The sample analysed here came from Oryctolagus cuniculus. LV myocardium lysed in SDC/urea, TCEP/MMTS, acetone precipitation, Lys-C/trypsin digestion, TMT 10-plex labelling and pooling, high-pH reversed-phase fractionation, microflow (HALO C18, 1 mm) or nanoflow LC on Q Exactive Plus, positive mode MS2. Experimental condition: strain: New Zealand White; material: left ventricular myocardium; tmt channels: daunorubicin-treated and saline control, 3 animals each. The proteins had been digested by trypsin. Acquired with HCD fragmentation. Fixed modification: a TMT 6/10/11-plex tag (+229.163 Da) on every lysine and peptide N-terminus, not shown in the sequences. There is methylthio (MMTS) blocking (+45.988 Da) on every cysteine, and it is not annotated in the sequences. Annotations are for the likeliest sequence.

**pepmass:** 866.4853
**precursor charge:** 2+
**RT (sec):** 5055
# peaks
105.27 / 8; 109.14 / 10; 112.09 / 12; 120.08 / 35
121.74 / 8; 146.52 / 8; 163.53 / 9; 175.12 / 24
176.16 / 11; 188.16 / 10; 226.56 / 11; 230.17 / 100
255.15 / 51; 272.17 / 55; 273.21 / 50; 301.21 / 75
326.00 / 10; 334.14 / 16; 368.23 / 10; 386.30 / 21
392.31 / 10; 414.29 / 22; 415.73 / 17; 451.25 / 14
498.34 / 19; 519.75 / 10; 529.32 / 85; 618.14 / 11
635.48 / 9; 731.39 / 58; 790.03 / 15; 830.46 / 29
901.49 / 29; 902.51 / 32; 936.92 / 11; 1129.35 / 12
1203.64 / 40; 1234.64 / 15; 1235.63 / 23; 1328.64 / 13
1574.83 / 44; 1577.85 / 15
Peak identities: 175.12 (y1 +R) | 272.17 (y2 +P) | 498.34 (y4 +II) | 902.51 (y8) | 1203.64 (y10 +W(ox)V) | 301.21 (b1 +A) | 414.29 (b2 +I) | 529.32 (b3 +D) | 731.39 (b4 +W(ox)) | 830.46 (b5 +V) | 901.49 (b6 +A) | 1234.64 (b9 +FGE) | 255.15 (y2-NH3) | 368.23 (y3-NH3) | 273.21 (a1) | 386.30 (a2) | 334.14 (internal FGE) | 112.09 (immonium R-NH3) | 120.08 (immonium F) | 230.17 (whole tag)
First choice: AIDW(ox)VAFGEIIPR
Confidence in the match: fairly confident
Alternative assignments: nothing close
Modified residues: oxidation on W4
Elemental formula: C79[13C]4H127N18[15N]O21
Intensity explained: 73%
Bond coverage: 9 of 12
Source protein: ATP synthase peripheral stalk subunit d (ATP5PD, G1T9N2)
Protein positions: 10-22